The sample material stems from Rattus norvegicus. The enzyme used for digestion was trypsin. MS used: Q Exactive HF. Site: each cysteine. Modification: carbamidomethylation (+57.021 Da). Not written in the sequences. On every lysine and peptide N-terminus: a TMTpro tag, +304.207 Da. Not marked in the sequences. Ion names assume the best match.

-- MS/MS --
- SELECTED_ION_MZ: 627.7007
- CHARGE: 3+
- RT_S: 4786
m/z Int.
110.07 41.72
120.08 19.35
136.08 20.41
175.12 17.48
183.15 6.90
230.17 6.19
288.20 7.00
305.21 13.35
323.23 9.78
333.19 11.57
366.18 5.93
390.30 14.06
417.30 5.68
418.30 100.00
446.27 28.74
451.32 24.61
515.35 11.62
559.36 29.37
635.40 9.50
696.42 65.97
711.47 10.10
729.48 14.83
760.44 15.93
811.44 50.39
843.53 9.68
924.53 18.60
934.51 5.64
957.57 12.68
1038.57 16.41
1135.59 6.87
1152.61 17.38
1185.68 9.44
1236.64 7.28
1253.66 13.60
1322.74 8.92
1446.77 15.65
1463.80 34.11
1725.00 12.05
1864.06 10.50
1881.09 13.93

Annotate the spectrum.
175.12 (y1), 333.19 (y3), 446.27 (y4), 559.36 (y5), 696.42 (y6), 811.44 (y7), 924.53 (y8), 1038.57 (y9), 1152.61 (y10), 1253.66 (y11), 1463.80 (y13), 418.30 (b1), 515.35 (b2), 729.48 (b4), 843.53 (b5), 957.57 (b6), 1185.68 (b8), 1322.74 (b9), 1135.59 (y10-NH3), 1236.64 (y11-NH3), 1446.77 (y13-NH3), 711.47 (b4-H2O), 390.30 (a1), 1881.09 (p), 366.18 (LDH internal), 110.07 (immonium H), 305.21 (tag ion)

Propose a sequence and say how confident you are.
1. IPLTNNLDHLLASR | very high, 99%

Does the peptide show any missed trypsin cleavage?
Zero missed sites.

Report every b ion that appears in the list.
b1, b2, b4, b5, b6, b8 and b9.

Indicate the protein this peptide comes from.
HEAT repeat-containing protein 1 (Heatr1, M0R3U0), residues 386 to 399.

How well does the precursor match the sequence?
Error -0.1 ppm vs. calculated m/z 627.7008.